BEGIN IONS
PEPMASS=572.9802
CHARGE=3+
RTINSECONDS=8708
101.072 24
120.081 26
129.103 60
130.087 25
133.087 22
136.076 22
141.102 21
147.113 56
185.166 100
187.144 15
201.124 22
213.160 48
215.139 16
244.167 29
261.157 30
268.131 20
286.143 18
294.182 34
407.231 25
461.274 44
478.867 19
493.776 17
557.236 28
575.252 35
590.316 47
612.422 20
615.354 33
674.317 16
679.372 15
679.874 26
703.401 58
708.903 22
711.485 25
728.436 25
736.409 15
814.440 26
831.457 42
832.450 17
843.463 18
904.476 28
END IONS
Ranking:
* VLPSTMSAVQLESLNK: very likely, 90%
Modified residues: none
Elemental formula: C74H129N19O25S
Bonds covered: 7 of 15
Protein: Protein cereblon (CRBN, Q96SW2)
Location: 189-204
Taxon: Homo sapiens
Residues whose order the peaks leave open: V1-L2, P3-V9, S13-L14
Fragment matches:
101.072: imm. Q
129.103: y1-H2O
130.087: y1-NH3
147.113: y1
185.166: a2
201.124: internal SL
213.160: b2
261.157: y2
268.131: internal PST-H2O
286.143: internal PST
407.231: y7-H2O^2
461.274: y4
575.252: internal PSTMSA
590.316: y5
703.401: y6
814.440: y7-NH3
831.457: y7

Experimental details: The specimen is from Homo sapiens. Recorded for this sample: material: colorectal tissue, microdissected cells (FFPE); clinical group: cancer. The method of fragmentation was HCD.